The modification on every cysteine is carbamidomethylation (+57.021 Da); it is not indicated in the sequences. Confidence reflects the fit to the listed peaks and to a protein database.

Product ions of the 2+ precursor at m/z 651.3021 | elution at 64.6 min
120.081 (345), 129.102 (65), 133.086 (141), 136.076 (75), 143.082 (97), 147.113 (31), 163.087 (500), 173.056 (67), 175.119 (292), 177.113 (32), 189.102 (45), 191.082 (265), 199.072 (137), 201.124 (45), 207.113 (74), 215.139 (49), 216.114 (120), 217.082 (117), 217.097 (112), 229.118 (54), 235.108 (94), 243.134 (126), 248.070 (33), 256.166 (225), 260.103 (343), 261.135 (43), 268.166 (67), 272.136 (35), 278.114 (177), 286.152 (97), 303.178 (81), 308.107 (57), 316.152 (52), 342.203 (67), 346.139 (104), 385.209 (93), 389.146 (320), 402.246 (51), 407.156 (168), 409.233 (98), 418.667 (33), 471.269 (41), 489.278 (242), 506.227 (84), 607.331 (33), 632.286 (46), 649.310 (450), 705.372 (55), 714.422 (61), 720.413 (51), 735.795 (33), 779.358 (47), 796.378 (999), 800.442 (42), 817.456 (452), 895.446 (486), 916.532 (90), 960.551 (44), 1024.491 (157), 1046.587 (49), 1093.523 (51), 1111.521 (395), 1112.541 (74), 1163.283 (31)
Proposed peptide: (carb)-FSEVFCSVQR
Confidence: almost certain
Alternative assignments: n/a
Mods: carbamylation on the N-terminus
Molecular formula: C56H84N16O18S
Calculated mass: 1300.5870 Da
Share of listed intensity explained: 67%
Bonds covered: 9 of 9
Observed mass: 1300.590 Da
Stretches of unproven order: none
Peak labels: y1 175.119 | y2 303.178 | y3 402.246 | y4 489.278 | y5 649.310 | y6 796.378 | y7 895.446 | y8 1024.491 | y9 1111.521 | b1 191.082 | b2 278.114 | b3 407.156 | b4 506.227 | y2-NH3 286.152 | y4-H2O 471.269 | y5-NH3 632.286 | y5-H2O(2+) 316.152 | y6-NH3 779.358 | b2-H2O 260.103 | b3-H2O 389.146 | a1 163.087 | int(SE-H2O) 199.072 | int(EV-CO) 201.124 | int(SE) 217.082 | int(EV) 229.118 | int(CS) 248.070 | int(FC) 308.107 | immonium F 120.081

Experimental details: The material is from Homo sapiens. Proteolysis: trypsin. Fragmentation: HCD.